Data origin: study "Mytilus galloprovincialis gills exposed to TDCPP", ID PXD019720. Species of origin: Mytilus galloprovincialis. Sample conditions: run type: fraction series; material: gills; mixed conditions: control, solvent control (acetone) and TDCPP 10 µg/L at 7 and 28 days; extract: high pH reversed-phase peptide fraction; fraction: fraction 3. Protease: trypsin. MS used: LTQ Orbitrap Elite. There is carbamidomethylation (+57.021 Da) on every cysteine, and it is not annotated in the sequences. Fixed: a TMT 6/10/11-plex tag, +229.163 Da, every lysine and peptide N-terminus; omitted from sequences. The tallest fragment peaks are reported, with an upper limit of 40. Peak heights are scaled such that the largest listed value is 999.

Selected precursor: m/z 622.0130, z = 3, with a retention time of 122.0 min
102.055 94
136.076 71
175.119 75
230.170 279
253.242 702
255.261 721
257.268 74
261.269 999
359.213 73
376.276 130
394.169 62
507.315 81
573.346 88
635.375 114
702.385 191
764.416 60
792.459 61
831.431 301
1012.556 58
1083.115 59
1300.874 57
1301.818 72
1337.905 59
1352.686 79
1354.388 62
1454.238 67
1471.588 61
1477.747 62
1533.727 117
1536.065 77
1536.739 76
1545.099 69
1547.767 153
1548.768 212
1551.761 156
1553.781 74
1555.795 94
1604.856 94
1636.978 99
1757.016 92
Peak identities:
376.276 → y1 +K
507.315 → y2 +M
635.375 → y3 +Q
764.416 → y4 +E
359.213 → b1 +E
573.346 → b3 +TL
702.385 → b4 +E
831.431 → b5 +E
102.055 → imm(E)
230.170 → whole tag
First choice: ETLEELREQMK (firm, 99%)
Calculated mass: 1863.0177 Da
Share of listed intensity explained: 23%
From protein: Uncharacterized protein (MGAL_10B021685, A0A8B6E213)
Location: 322-332
Protein's organism: Mytilus galloprovincialis
Neutral mass: 1863.017 Da